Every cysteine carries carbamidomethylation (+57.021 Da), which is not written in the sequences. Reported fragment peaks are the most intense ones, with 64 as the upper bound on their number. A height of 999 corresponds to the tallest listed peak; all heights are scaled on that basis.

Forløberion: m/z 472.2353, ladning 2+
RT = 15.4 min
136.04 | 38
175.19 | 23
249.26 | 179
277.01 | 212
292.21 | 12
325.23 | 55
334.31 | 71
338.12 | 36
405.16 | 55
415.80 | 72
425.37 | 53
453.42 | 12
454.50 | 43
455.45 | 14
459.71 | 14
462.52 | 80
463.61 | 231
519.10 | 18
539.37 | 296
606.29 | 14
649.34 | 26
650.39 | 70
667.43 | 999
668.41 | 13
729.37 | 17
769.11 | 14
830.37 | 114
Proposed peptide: IYQNSYR [secure, 99%]
Mods: none
Molecular formula: C42H62N12O13
Theoretical neutral mass: 942.4559 Da
Intensity explained: 84%
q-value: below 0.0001
Residues whose order the peaks leave open: none
Peak identities: 175.19 (y1) | 338.12 (y2) | 425.37 (y3) | 539.37 (y4) | 667.43 (y5) | 334.31 (y5^2+) | 830.37 (y6) | 415.80 (y6^2+) | 277.01 (b2) | 405.16 (b3) | 606.29 (b5) | 649.34 (y5-18) | 650.39 (y5-17) | 325.23 (y5-18^2+) | 249.26 (a2) | 136.04 (imm. Y) | 668.41 (y5 isotope)

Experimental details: This sample is of Verticillium longisporum origin. The sample: strain: Vl43; material: culture supernatant (exoproteome); medium: simulated xylem medium; time: 4 days in test medium after 4 days pre-culture. Proteolysis: trypsin. Acquisition details: instrument LTQ Orbitrap Velos, fragmentation CID. Expect fragment mass errors of up to 0.5 m/z.